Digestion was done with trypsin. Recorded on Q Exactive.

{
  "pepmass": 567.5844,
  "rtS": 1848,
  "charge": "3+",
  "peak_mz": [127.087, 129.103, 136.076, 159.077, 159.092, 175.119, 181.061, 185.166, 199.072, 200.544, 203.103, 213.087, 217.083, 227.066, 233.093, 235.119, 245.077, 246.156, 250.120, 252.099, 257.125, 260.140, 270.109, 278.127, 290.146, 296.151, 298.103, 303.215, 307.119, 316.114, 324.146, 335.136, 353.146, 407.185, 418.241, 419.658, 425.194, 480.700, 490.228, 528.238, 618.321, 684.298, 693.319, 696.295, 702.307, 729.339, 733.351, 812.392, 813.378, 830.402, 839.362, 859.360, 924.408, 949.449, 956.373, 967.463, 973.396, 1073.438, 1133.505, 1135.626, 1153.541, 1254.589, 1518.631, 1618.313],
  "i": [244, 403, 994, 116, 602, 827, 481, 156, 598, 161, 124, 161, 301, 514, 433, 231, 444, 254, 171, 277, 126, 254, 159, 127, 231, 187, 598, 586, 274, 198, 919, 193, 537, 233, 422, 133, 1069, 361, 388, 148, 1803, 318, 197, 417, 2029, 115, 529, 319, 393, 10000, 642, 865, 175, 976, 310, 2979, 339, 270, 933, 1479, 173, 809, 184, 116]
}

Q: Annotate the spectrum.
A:
303.215: y2
418.241: y3
618.321: y5
733.351: y6
830.402: y7
967.463: y8
1153.541: y9
1254.589: y10
693.319: y11²⁺
245.077: b2
316.114: b3
129.103: y1-H2O
812.392: y7-H2O
813.378: y7-NH3
949.449: y8-H2O
227.066: b2-H2O
298.103: b3-H2O
217.083: a2
213.087: internal PD
235.119: internal HP
296.151: internal WH-CO
324.146: internal WH
407.185: internal TWH-H2O
425.194: internal TWH
684.298: internal PDAEDR
159.092: immonium W

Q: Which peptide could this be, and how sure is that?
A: EDAMTWHPDAEDRK, near certain, 99%